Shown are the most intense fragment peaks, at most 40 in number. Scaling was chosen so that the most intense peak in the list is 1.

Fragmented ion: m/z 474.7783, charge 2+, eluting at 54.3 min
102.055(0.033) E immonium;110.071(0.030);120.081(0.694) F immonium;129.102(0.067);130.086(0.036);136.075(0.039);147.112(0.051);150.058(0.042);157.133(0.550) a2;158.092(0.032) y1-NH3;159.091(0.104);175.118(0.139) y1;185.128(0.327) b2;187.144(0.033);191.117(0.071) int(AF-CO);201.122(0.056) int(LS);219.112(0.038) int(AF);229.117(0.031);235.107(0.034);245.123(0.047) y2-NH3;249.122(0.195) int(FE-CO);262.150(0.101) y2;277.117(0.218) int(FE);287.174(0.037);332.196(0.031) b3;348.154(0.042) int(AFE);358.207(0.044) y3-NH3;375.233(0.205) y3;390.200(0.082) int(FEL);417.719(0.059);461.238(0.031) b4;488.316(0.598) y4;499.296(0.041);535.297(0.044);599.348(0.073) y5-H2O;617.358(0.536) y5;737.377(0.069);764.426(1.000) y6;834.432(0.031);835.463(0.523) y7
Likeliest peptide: LAFELLSR (confidence 99%)
Mods: none
Chemical formula: C44H73N11O12
Monoisotopic mass: 947.5440 Da
Precursor error: -2.1 ppm
Share of listed intensity explained: 88%
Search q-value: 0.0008
Observed mass: 947.542 Da
Order not shown by the fragments: none

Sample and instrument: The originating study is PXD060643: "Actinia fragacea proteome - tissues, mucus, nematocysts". Species of origin: Actinia fragacea. The sample: extract: SDT buffer protein extract, trypsin digest. For digestion, trypsin was used. Instrument used: Q Exactive HF. Fragmentation used: HCD.